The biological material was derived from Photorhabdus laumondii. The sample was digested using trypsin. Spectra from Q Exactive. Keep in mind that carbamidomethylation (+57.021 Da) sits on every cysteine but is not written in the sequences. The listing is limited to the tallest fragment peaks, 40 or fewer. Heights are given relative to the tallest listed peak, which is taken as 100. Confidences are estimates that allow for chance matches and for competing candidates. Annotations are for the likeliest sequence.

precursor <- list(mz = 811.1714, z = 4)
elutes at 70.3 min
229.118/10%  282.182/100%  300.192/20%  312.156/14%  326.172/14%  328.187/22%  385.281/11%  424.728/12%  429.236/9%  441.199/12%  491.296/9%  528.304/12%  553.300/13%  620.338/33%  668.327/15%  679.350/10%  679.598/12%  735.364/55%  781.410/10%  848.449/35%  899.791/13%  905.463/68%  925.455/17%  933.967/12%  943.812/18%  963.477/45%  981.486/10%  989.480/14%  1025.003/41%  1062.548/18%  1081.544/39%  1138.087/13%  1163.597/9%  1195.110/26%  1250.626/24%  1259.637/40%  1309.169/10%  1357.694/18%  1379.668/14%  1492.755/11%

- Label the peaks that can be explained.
  m/z 229.118: internal ID
m/z 282.182: b3-H2O
m/z 300.192: b3
m/z 312.156: internal DPV
m/z 326.172: internal IDP
m/z 328.187: internal VID
m/z 424.728: y7 2+
m/z 429.236: internal TVID
m/z 441.199: internal DPVE
m/z 491.296: y4
m/z 528.304: b5
m/z 553.300: internal PVENL
m/z 620.338: y5
m/z 735.364: y6
m/z 848.449: y7
m/z 905.463: y24 3+
m/z 925.455: y16 2+
m/z 943.812: y25 3+
m/z 963.477: y8
m/z 989.480: y17 2+
m/z 1025.003: y18 2+
m/z 1062.548: y9
m/z 1081.544: y19 2+
m/z 1138.087: y20 2+
m/z 1163.597: y10
m/z 1195.110: y21 2+
m/z 1250.626: y11
m/z 1259.637: y22 2+
m/z 1309.169: y23 2+
m/z 1357.694: y24 2+
m/z 1379.668: y12
m/z 1492.755: y13

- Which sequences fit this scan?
  #1 VTVIDPVENLLAQGHYLESTVDIN(+0.98)ESTKR	0.99

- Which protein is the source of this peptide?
  Bifunctional aspartokinase/homoserine dehydrogenase (thrA, A0A6L9JP66), residues 145 to 173.

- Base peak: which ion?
  The ion observed at m/z 282.182 is b3-H2O. It represents the first 3 residues (VTV), charge 1+ after loss of water.

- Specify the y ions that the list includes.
  y4, y5, y6, y7, y8, y9, y10, y11, y12, y13, y16, y17, y18, y19, y20, y21, y22, y23, y24 and y25.

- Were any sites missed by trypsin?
  Total missed: 1 (after K28).